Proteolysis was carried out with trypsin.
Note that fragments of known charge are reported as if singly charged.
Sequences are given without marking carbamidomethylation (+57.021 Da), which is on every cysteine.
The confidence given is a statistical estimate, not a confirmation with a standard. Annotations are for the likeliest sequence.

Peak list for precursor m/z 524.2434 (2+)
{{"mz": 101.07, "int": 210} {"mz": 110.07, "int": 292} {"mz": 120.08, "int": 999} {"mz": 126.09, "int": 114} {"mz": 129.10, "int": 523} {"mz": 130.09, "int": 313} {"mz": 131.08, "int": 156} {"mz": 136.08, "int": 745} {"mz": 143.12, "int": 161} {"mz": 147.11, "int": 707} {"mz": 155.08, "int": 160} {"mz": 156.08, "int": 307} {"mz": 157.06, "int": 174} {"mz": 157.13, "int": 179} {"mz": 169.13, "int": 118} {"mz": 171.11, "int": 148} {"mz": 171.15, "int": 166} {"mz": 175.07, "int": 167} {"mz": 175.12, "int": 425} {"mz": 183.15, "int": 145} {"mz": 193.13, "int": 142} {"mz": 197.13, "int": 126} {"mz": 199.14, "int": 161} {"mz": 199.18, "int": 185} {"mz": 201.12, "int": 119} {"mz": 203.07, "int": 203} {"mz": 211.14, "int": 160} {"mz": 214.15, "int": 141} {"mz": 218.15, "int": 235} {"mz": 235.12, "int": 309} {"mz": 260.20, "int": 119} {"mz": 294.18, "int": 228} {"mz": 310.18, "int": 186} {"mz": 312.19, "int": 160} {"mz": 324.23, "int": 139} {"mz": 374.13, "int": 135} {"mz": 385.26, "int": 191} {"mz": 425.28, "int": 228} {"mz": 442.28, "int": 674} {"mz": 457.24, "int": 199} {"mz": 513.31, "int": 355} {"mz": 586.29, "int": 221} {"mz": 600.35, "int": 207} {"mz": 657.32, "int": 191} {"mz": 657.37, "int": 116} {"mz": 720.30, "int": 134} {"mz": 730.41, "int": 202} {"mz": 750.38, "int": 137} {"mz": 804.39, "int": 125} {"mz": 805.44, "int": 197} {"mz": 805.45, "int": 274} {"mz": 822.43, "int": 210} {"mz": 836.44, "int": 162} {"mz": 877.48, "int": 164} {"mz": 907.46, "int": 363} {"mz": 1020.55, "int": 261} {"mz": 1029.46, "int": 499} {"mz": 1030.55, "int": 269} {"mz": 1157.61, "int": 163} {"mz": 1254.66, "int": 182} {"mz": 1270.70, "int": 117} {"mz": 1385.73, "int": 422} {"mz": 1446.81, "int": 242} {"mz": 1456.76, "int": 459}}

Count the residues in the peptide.
Number of residues: 8.

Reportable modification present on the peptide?
No.

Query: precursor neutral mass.
1046.472 Da, i.e. (m/z − 1.00728) × 2.

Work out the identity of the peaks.
a1: 101.07
immonium F: 120.08
y1-H2O: 129.10
y1-NH3: 130.09
immonium Y: 136.08
y1: 147.11
y2: 310.18
b3-NH3: 374.13
y3: 457.24
y4: 586.29
y5: 657.32
b6-H2O: 720.30
y6: 804.39

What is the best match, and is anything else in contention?
QDFAEFYK
Probability: 99%

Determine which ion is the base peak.
m/z 120.08 corresponds to immonium F, i.e. the immonium ion of phenylalanine.

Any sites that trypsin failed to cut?
None present.

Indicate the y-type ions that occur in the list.
y1, y2, y3, y4, y5 and y6.

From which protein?
26S proteasome non-ATPase regulatory subunit 13 homolog B-like (LOC104241564, A0A1U7Y6E5, Nicotiana sylvestris), residues 172 to 179; the same sequence is also encoded elsewhere (other genes: 2).